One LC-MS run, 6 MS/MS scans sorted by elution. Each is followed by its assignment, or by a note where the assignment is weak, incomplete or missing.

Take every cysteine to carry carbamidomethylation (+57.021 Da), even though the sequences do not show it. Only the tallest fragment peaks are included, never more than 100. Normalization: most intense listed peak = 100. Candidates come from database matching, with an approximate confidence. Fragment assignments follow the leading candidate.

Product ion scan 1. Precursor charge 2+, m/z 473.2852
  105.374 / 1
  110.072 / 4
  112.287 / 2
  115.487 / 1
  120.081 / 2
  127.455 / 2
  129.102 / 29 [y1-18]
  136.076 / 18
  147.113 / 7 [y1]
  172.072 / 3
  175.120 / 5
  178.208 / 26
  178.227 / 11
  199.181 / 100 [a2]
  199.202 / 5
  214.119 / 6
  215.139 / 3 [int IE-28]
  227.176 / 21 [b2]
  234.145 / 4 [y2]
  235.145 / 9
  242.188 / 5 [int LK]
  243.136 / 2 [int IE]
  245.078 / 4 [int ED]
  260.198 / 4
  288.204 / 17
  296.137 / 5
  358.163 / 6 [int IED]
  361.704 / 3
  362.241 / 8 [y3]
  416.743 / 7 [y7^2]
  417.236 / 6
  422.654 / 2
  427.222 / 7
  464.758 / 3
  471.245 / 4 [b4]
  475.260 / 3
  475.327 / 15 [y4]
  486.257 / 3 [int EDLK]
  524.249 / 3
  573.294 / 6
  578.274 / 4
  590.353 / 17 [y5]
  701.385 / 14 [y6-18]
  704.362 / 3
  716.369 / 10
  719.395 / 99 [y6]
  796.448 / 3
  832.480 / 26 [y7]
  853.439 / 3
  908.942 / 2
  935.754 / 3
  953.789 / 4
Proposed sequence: LIEDLKSK - near certain
Molecular formula: C42H76N10O14; Monoisotopic mass: 944.5542 Da; Precursor error: +1.7 ppm; Explained intensity: 67%; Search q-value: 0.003; Precursor neutral mass: 944.556 Da; Order not fixed by the main ion series: none

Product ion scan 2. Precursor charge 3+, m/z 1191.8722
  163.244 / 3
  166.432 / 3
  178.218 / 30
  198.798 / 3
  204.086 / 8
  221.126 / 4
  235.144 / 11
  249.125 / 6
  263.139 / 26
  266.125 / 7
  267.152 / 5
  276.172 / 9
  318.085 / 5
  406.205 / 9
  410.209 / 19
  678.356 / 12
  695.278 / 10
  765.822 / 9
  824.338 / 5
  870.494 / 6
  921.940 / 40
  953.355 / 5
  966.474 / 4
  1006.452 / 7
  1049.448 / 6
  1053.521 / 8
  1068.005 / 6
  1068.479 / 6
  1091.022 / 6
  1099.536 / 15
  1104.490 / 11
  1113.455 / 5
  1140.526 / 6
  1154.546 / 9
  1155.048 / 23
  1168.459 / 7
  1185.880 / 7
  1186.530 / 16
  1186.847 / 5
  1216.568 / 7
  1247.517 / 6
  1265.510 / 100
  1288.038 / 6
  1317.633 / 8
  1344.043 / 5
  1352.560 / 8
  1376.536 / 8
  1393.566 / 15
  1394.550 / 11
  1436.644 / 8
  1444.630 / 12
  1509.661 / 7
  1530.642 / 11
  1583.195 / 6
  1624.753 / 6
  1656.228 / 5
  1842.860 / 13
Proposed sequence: unknown
Precursor neutral mass: 3572.595 Da
Part of the spectrum fits: VYFFKGKQYWEYQFQHQPSQEECEGSSR (3+), giving b2 263.139, y4 406.205, b3 410.209, y6 695.278, y10 1168.459, y11 1265.510, y12 1393.566

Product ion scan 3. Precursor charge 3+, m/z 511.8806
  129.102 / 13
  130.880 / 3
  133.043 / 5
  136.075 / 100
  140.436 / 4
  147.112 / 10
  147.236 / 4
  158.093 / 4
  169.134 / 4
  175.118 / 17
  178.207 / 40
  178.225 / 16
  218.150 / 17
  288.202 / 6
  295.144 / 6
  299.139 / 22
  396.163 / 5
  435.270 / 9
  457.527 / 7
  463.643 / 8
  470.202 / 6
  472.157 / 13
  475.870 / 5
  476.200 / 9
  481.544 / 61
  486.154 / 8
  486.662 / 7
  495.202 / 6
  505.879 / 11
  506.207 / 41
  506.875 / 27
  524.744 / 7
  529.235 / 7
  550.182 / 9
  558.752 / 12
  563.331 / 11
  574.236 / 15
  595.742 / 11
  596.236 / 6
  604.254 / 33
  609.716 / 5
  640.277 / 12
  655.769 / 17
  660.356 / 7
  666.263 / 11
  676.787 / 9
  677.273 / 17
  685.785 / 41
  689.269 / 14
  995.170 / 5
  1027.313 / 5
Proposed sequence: no reliable match
Precursor neutral mass: 1532.620 Da

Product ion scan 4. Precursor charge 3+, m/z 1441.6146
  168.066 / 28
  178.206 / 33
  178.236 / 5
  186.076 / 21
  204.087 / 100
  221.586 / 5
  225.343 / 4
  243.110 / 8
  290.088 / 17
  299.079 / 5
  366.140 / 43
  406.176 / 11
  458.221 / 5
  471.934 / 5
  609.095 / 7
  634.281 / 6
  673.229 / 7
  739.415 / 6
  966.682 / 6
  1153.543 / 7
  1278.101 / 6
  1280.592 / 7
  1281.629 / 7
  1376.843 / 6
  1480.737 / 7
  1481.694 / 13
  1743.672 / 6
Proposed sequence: no peptide assigned
Precursor neutral mass: 4321.822 Da

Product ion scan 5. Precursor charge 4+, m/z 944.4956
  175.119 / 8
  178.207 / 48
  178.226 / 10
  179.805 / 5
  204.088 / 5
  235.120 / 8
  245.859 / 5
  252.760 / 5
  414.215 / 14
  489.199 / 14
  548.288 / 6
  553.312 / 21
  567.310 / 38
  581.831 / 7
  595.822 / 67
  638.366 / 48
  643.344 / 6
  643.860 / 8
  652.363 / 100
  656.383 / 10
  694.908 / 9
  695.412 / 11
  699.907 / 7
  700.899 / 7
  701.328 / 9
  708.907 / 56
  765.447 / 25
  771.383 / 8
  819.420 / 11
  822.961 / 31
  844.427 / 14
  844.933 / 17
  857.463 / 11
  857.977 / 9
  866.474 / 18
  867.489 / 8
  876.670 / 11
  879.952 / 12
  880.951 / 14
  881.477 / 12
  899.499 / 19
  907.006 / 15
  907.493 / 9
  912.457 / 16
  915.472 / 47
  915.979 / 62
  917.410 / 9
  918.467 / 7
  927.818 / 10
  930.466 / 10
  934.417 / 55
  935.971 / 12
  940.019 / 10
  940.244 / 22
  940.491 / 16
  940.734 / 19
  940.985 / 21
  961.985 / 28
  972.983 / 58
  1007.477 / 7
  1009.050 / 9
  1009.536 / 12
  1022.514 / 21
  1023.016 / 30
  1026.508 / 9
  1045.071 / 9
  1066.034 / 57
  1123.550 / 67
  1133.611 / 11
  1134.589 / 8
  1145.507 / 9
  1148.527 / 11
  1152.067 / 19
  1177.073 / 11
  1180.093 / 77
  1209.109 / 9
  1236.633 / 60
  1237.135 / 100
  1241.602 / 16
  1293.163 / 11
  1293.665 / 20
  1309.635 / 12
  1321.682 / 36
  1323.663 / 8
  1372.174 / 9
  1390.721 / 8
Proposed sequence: unassigned
Precursor neutral mass: 3773.953 Da

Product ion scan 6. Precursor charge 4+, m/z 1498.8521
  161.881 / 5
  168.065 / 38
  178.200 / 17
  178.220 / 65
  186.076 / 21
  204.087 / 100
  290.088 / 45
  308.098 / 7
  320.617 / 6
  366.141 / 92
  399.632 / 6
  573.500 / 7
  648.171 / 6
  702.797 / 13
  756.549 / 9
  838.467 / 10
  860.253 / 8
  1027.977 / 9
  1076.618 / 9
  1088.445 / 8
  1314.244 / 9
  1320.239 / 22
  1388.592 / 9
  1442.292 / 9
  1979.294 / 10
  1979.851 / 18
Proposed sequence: unidentified
Precursor neutral mass: 5991.379 Da

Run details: organism=Macaca mulatta. Aged female rhesus monkeys received a cortical injury to the hand area of primary motor cortex and were given intravenous vehicle (PBS) or mesenchymal stromal cell-derived extracellular vesicles; brain tissue, CSF and plasma proteomes were profiled over time. These runs are depleted plasma collected 14 days after injury, before the second infusion, from six monkeys. Sample conditions: material: depleted plasma; health: cortical injury of primary motor cortex; time: 14 days after injury (before second infusion). Cleavage enzyme: trypsin. The measurements used Orbitrap Fusion Lumos as the mass spectrometer and HCD for fragmentation.